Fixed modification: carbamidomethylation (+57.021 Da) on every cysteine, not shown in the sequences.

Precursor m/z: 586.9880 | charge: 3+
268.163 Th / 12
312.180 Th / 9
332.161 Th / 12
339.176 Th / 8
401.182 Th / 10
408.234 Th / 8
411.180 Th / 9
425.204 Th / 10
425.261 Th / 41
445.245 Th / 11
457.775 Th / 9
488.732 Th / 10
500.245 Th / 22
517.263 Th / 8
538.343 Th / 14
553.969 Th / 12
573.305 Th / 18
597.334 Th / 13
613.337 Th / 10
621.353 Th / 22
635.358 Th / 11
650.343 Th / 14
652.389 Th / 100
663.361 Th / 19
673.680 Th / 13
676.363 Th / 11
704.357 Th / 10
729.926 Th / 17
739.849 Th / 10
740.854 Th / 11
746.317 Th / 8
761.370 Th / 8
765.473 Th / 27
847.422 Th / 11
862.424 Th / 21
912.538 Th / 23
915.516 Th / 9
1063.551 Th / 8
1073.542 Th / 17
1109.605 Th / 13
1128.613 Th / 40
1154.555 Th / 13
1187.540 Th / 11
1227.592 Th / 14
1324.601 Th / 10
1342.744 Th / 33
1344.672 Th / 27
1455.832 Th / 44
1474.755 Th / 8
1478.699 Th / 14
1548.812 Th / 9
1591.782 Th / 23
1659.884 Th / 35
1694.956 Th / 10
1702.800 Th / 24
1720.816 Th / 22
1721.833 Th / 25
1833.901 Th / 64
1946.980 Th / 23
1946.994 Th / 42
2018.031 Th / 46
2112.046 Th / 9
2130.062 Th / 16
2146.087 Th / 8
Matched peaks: y5+ 652.389, y12+ 1455.832, y3+ 425.261, y9+ 1128.613, y14+ 1659.884, y11+ 1342.744, y6+ 765.473, y7+ 912.538, y10++ 621.353, y11-NH3++ 663.361, y4+ 538.343, y14+++ 553.969, b8+ 847.422, y5-NH3+ 635.358, b6-H2O+ 613.337, y2+ 312.180, y3-NH3+ 408.234
Best hit: VGM(+15.99)LTITDFINILHR [99%]
Modified residues: oxidation on M3 | Molecular formula: C79H131N21O22S | Calculated mass: 1757.9498 Da | Explained intensity: 38% | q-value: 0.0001 | Precursor neutral mass: 1757.942 Da

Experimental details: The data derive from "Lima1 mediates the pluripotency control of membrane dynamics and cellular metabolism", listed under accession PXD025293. Source organism: Mus musculus. Sample conditions: treatment: proximity-dependent biotinylation of Lima1 interactors; extract: anti-biotin antibody enrichment of biotinylated peptides. The protease here was trypsin. The mass spectrometer used for acquisition was timsTOF Pro. Fragment peaks have been charge-reduced to 1+ wherever their charge could be determined.